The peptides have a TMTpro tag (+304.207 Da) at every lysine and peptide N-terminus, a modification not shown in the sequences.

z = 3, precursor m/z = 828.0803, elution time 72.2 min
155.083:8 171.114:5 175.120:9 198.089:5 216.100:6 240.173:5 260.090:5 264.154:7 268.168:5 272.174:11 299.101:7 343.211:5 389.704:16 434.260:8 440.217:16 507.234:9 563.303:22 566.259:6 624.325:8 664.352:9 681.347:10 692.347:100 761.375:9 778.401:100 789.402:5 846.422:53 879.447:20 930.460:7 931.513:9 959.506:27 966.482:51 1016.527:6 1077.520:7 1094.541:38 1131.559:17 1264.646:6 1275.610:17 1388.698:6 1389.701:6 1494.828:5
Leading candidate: EEEPGLGDSGIQSTPGSGHAPR
Confidence in the match: high
PTMs: only the fixed ones
Calculated monoisotopic mass: 2481.2056 Da
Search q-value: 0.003
Species: Mus musculus
Neutral mass: 2481.219 Da
Explained peaks: internal PG = 155.08, internal GL = 171.11, y1 = 175.12, internal QS-18 = 198.09, internal QS = 216.10, internal GDS = 260.09, internal PGL = 268.17, y2 = 272.17, y3 = 343.21, y8^2 = 389.70, b1 = 434.26, internal PGLGD = 440.22, internal PGSGHA = 507.23, b2 = 563.30, y6 = 624.33, a3 = 664.35, y7 = 681.35, b3 = 692.35, y8-17 = 761.38, y8 = 778.40, b4 = 789.40, b5 = 846.42, y9 = 879.45, a6 = 931.51, b6 = 959.51, y10 = 966.48, b7 = 1016.53, y11-17 = 1077.52, y11 = 1094.54, b8 = 1131.56, y13 = 1264.65, b10 = 1275.61, b11 = 1388.70, b11 13C = 1389.70

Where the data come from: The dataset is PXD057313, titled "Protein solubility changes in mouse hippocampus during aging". The sample was taken from Mus musculus. Recorded for this sample: run type: fraction series; material: hippocampus; fraction: 13. Digested with trypsin. Acquisition details: instrument Orbitrap Exploris 480, fragmentation HCD.